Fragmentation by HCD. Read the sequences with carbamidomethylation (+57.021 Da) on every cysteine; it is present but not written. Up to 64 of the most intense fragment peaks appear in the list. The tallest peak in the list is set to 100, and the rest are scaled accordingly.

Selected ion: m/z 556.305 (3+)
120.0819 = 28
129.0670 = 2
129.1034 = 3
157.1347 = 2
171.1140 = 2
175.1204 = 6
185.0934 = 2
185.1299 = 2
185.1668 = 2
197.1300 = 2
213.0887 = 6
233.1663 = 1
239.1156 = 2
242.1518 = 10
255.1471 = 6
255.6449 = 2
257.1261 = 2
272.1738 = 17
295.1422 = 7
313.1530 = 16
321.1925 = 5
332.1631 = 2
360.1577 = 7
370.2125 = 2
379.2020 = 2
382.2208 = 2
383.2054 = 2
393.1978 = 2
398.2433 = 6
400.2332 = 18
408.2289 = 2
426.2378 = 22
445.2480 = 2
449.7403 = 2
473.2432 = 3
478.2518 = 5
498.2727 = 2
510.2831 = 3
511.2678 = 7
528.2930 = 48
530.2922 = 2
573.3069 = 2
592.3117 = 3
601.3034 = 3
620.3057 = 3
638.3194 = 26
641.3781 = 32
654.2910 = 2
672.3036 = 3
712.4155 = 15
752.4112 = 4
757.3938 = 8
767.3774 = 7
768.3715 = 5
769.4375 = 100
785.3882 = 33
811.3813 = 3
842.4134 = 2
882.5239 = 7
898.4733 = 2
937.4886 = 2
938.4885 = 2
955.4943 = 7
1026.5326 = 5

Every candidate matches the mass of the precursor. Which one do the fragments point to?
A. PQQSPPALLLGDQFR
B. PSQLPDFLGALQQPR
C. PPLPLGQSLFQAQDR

PSQLPDFLGALQQPR, choice B. Matched b and y fragment ions: 1 for A, 17 for B and 1 for C.

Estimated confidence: confident, 99%
Matched peaks: y_1 175.1204; y_2 272.1738; y_3 400.2332; y_4 528.2930; y_5 641.3781; y_5++ 321.1925; y_6 712.4155; y_7 769.4375; y_8 882.5239; b_2 185.0934; b_3 313.1530; b_4 426.2378; b_6 638.3194; b_7 785.3882; b_8 898.4733; b_9 955.4943; b_10 1026.5326; y_2-NH3 255.1471; y_3-H2O 382.2208; y_3-NH3 383.2054; y_4-H2O 510.2831; y_4-NH3 511.2678; y_7-NH3 752.4112; b_3-H2O 295.1422; b_4-H2O 408.2289; b_6-H2O 620.3057; b_7-H2O 767.3774; b_9-H2O 937.4886; a_4 398.2433; a_7 757.3938; int. GA 129.0670; int. AL-CO 157.1347; int. LG 171.1140; int. AL 185.1299; int. PD 213.0887; int. QL 242.1518; int. QQ 257.1261; int. PDF 360.1577; int. LQQ 370.2125; int. LPDF 473.2432; int. PDFLGA 601.3034; immonium F 120.0819; b_9-H2O isotope 938.4885